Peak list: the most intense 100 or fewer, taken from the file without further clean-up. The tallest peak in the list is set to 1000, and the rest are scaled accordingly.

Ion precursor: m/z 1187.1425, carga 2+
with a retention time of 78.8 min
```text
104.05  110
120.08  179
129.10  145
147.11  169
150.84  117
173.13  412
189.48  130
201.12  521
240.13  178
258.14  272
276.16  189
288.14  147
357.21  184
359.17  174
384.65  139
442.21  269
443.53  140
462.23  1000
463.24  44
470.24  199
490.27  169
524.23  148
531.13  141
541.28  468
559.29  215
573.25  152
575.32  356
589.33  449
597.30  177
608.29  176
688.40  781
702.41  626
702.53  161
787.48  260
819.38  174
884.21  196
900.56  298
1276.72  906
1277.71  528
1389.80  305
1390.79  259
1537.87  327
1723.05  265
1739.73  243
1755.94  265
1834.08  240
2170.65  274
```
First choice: TVVGMAMFFIGFTALVLIWEK (prob. 0.99)
Elemental formula: C116H177N23O26S2
Calculated monoisotopic mass: 2372.2677 Da
Backbone bonds with an ion: 12 of 20
From protein: Cytochrome c oxidase subunit 4 isoform 1, mitochondrial (Cox4i1, P19783)
Residues: 102-122
What each peak is: y3+ (462.23), y11+ (1276.72), y5+ (688.40), b2+ (201.12), b6-H2O+ (541.28), a2+ (173.13), y4+ (575.32), y12+ (1389.80), y7+ (900.56), y2-H2O+ (258.14), y6+ (787.48), y12+ M+1 (1390.79), b6+ (559.29), b5-H2O+ (470.24), y2+ (276.16), b4+ (357.21), Imm-F (120.08), internal VGMA (359.17), b8-H2O+ (819.38), y1+ (147.11), internal VGM (288.14), y1-H2O+ (129.10), Imm-M (104.05)

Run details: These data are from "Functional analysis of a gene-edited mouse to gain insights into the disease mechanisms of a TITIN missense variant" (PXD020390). Organism: Mus musculus. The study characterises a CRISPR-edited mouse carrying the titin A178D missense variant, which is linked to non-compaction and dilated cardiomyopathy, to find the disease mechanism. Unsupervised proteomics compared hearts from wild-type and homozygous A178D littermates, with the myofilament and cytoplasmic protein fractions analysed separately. Conditions of this sample: material: heart. The digestion used trypsin. MS/MS acquired on Q Exactive.